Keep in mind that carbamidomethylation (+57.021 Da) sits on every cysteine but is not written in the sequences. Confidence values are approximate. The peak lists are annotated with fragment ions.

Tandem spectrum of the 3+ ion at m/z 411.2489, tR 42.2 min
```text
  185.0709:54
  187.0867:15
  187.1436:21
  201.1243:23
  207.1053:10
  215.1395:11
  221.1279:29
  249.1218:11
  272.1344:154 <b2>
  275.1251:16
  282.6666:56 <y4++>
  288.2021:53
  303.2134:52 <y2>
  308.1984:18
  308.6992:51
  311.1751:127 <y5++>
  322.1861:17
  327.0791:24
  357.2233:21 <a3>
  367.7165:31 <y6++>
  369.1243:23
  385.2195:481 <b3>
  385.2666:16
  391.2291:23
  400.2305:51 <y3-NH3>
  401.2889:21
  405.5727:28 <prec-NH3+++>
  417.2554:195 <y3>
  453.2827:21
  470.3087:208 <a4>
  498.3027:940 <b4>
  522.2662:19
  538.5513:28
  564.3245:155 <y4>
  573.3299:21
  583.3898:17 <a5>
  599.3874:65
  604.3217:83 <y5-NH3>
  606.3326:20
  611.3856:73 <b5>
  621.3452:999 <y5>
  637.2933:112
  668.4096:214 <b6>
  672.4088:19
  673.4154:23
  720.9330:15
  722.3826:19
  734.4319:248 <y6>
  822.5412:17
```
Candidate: RDLLLGFNKR
Match confidence: very strong
PTMs: none
Mass error: +4.2 ppm
Share of listed intensity explained: 84%
Backbone bonds with an ion: 7 of 9
Protein match: Integral membrane protein 2A (ITM2A, O43736)
Location: 230-239
Species: Homo sapiens
Residues whose order the peaks leave open: R1-D2, K9-R10

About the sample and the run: Biological source: Homo sapiens. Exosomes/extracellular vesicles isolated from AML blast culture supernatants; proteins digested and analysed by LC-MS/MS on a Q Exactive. Sample details: material: exosomes (extracellular vesicles) from AML blasts; clinical group: acute myeloid leukemia; method: LC-MS/MS, Q Exactive. Enzyme used for proteolysis: trypsin. Ion dissociation was performed by HCD.